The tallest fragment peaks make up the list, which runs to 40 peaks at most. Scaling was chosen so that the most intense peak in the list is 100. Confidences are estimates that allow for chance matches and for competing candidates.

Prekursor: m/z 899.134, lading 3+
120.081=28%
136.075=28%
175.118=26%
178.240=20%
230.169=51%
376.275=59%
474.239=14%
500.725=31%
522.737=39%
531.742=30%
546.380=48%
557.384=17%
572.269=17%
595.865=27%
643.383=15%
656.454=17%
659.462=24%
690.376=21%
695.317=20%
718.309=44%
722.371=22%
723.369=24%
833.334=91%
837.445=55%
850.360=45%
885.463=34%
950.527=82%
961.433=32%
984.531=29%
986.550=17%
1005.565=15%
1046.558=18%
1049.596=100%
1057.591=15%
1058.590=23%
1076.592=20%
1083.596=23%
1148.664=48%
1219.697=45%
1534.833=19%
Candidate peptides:
- EDEDDK[+229.1629]TVSDLAVVLFETATLR (high, 90%)
PTMs: a TMT 6/10/11-plex tag on K6
Formula: C114[13C]4H192N27[15N]O43
Matched intensity: 45%
Bond coverage: 10 of 21
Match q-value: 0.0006
From protein: Histidine kinase/HSP90-like ATPase domain-containing protein (HSP90B1, A0ABI7Y6V5)
Taxon: Felis catus
Observed mass: 2694.380 Da
Assignments:
- 120.08: Imm-F
- 175.12: y1
- 230.17: tag ion
- 522.74: b7-H2O++
- 531.74: b7++
- 572.27: b8-H2O++
- 690.38: y6
- 837.45: y7
- 950.53: y8
- 961.43: b6
- 1049.60: y9
- 1148.66: y10
- 1219.70: y11
- 1534.83: y14

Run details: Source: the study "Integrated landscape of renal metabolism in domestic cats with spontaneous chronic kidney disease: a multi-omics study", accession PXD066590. The sample comes from Felis catus. The enzyme used for digestion was trypsin. MS instrument: Orbitrap Fusion Lumos.